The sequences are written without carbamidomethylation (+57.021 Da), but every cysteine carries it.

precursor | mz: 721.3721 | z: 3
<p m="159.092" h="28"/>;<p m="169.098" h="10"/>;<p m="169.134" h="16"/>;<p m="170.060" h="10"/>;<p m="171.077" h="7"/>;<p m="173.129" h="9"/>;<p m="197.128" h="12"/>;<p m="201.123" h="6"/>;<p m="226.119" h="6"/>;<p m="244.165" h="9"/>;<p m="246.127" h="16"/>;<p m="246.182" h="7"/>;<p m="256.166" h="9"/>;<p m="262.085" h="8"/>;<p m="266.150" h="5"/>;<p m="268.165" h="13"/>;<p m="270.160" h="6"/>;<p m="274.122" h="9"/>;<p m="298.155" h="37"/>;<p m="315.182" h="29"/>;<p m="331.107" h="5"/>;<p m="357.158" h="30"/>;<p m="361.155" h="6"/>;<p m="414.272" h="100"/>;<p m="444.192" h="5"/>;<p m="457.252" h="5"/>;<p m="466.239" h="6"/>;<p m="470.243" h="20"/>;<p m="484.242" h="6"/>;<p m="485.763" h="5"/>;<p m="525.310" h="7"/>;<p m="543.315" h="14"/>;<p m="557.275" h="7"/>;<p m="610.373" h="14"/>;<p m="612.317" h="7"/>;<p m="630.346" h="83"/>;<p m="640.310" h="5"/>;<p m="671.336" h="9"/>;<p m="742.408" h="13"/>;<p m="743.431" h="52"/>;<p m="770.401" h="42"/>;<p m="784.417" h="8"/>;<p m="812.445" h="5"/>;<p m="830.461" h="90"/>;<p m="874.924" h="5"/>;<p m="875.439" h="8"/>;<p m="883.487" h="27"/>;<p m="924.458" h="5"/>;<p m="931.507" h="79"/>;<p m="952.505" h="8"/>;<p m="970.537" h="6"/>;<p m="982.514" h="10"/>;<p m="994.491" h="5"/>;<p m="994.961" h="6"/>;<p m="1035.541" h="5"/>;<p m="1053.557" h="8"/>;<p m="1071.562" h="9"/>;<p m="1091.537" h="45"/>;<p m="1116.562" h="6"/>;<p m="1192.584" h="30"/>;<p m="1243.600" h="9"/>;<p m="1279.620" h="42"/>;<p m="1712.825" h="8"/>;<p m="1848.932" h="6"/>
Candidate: WKVPVCISTCTSLSEPAVK
Match probability: 0.99
Formula: C95H156N24O29S2 | Precursor mass error: +1.5 ppm | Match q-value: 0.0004 | Source protein: Aminopeptidase (NEMVEDRAFT_v1g240852, A7RUV9) | Order taken from the database: W1-K2, V3-V5, P16-A17, V18-K19
Identified fragments: 159.092 is W immonium | 169.098 is internal-PA | 169.134 is internal-VP-28 | 173.129 is internal-IS-28 | 197.128 is internal-VP | 201.123 is internal-IS | 246.127 is internal-CI-28 | 246.182 is y2 | 262.085 is internal-TC | 268.165 is internal-PAV | 274.122 is internal-CI | 298.155 is b2-17 | 315.182 is b2 | 357.158 is internal-PVC | 361.155 is internal-CIS | 414.272 is y4 | 457.252 is y9-18(2+) | 470.243 is internal-PVCI | 485.763 is b8(2+) | 525.310 is y5-18 | 543.315 is y5 | 557.275 is internal-PVCIS | 610.373 is b5 | 630.346 is y6 | 640.310 is y12(2+) | 742.408 is a6 | 743.431 is y7 | 770.401 is b6 | 812.445 is y8-18 | 830.461 is y8 | 874.924 is b15(2+) | 883.487 is b7 | 924.458 is y17(2+) | 931.507 is y9 | 952.505 is b8-18 | 1053.557 is b9-18 | 1071.562 is b9 | 1091.537 is y10 | 1192.584 is y11 | 1279.620 is y12

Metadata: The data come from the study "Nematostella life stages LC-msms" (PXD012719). The analysed material came from Nematostella vectensis. enzyme=trypsin. The instrument in this experiment was Q Exactive. Note that fragments of known charge are reported as if singly charged.